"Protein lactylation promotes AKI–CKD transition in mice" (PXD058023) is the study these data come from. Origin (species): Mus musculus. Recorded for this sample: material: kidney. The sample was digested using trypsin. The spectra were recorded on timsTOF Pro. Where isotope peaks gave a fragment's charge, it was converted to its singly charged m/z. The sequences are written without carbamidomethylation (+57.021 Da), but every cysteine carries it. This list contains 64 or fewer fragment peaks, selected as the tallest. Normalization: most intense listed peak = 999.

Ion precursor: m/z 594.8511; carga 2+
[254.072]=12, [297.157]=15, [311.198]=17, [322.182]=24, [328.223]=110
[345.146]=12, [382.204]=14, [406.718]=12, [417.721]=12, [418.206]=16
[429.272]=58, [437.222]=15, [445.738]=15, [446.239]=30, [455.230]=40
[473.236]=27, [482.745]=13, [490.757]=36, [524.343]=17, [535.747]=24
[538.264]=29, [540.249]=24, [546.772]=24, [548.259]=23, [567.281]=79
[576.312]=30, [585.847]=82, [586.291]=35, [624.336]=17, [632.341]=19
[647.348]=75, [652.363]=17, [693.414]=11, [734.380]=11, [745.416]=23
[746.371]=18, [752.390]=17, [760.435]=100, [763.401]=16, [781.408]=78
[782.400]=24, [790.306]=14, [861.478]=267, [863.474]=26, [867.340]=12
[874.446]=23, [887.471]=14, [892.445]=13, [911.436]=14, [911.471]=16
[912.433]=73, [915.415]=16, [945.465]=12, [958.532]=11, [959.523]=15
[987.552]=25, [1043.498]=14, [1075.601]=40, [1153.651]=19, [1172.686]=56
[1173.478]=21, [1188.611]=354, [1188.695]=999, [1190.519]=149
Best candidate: IK(hib)TLATQATR
Estimated probability: 90%
Mods: hydroxyisobutyrylation on K2 | Monoisotopic mass: 1187.6874 Da | Precursor mass error: +0.2 ppm | Explained intensity: 52% | Bond coverage: 5 of 9 | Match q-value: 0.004 | Species: Mus musculus
Assigned peaks: b2-NH3 311.198, b2 328.223, b3 429.272, b4-H2O 524.343, y5 576.312, precursor-H2O 2+ 585.847, y6 647.348, y7 760.435, y8 861.478, y9 1075.601, precursor 1188.695